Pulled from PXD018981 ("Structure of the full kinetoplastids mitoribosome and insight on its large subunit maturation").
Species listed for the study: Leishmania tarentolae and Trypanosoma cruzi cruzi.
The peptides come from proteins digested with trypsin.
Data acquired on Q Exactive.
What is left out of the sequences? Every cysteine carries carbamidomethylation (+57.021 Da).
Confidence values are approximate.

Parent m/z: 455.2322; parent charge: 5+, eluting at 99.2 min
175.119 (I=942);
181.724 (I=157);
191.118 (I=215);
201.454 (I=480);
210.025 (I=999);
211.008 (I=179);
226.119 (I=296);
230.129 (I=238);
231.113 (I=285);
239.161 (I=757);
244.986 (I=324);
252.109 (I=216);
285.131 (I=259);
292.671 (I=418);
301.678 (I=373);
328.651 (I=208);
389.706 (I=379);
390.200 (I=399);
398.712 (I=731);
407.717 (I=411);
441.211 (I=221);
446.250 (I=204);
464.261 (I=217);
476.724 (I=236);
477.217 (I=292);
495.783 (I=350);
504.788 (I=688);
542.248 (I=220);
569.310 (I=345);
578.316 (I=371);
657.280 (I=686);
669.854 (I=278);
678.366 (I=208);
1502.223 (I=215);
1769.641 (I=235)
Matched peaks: y1+ +R = 175.119; y3+ +RD = 446.250; y4++ +R = 301.678; y4+++ = 201.454; y6++ +PD = 407.717; y7++ +I = 464.261; y9++ +EV = 578.316; y4-H2O++ = 292.671; y6-H2O++ = 398.712; y8-H2O++ = 504.788; y9-H2O++ = 569.310; y11-H2O++ = 678.366; b4-H2O+ = 542.248; b5-NH3+ = 657.280; b5-H2O++ = 328.651; b7-H2O++ = 441.211; b8-H2O++ = 476.724; b8-NH3++ = 477.217; internal PQ = 226.119; internal HN = 252.109
Proposed peptide: QFFHNPQAFEVIPDRRDR (high)
Modifications: none | Chemical formula: C102H150N32O28 | Calculated monoisotopic mass: 2271.1297 Da | Precursor error: -2.2 ppm | Matched intensity: 60% | Bonds covered: 6 of 17